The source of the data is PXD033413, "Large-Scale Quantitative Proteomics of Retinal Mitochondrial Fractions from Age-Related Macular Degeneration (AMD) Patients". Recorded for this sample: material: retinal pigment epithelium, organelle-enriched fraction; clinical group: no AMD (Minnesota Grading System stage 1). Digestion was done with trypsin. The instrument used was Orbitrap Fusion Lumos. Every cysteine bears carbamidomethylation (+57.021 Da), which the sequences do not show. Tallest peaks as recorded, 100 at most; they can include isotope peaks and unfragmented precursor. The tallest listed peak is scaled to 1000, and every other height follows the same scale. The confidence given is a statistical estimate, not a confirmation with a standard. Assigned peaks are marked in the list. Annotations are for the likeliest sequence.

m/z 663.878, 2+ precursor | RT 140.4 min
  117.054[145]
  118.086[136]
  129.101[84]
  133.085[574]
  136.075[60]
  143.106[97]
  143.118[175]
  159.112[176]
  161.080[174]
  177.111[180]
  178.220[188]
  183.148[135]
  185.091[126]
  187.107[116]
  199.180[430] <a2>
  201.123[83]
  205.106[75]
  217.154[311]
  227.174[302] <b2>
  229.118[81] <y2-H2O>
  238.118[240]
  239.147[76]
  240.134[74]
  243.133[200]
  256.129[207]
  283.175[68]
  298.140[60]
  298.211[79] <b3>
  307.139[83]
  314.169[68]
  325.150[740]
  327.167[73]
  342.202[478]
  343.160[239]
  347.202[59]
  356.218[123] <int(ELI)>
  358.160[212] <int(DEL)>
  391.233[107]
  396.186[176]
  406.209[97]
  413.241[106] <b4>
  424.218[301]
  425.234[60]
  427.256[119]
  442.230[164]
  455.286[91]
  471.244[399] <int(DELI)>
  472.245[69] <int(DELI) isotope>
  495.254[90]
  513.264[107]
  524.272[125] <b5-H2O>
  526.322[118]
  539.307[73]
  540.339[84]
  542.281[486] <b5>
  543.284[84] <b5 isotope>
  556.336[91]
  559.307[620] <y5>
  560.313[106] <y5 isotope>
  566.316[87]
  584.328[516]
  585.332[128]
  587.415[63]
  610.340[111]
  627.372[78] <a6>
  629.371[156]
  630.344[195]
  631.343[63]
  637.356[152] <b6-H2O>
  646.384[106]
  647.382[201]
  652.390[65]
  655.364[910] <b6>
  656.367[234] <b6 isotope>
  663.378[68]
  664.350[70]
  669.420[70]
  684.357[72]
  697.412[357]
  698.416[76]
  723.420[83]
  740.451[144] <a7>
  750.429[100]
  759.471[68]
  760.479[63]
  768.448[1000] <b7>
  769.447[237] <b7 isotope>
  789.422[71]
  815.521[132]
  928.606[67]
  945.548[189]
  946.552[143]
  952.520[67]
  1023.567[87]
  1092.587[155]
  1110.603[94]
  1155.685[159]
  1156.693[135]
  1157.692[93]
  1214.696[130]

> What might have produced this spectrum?
  LLADELISPKDI | 0.95